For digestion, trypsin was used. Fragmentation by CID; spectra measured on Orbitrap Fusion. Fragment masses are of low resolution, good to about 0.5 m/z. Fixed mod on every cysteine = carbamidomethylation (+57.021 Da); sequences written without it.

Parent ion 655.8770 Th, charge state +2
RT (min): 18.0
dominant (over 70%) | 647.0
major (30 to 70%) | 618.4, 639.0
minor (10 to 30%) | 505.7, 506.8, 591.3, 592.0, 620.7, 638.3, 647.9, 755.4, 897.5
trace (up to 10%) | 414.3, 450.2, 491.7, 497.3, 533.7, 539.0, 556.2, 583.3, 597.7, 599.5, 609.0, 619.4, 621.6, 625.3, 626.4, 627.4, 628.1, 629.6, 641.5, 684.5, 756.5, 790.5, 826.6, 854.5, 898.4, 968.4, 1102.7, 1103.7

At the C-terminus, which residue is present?
Glycine, symbol G.

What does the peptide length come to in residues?
The peptide has 14 residues.

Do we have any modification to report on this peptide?
No.

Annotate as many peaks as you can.
414.3 is b4, 505.7 is b11++, 591.3 is y13++, 618.4 is b13++, 647.0 is parent-H2O++, 755.4 is b9 or y8, 826.6 is y9, 854.5 is b10, 897.5 is y10, 898.4 is y10 isotope

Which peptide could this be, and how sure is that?
EAGRAAAGAVRPKG - 0.99

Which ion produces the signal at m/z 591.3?
The signal at m/z 591.3 is annotated y13++: the last 13 residues (AGRAAAGAVRPKG), charge 2+.